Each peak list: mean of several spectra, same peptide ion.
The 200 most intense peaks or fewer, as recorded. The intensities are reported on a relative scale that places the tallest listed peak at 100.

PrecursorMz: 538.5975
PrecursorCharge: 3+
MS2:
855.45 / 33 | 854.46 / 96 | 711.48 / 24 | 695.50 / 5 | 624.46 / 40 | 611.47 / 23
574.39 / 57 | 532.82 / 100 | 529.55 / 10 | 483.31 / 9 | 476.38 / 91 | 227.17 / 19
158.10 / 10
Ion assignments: 158.10 -> y1-NH3; 227.17 -> b2-NH3; 476.38 -> y4; 532.82 -> parent-H2O^3; 611.47 -> b11-H2O^2; 711.48 -> b13-H2O^2; 854.46 -> b8; 855.45 -> b8 M+1
Top hit: SRDGSVHDHFTISR
ID confidence: 60%
Could also be: something unlisted 40%

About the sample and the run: Sample source (organism): Zea mays. Fragmentation by HCD. Fragments were measured at unit resolution, so match them within 0.5 m/z.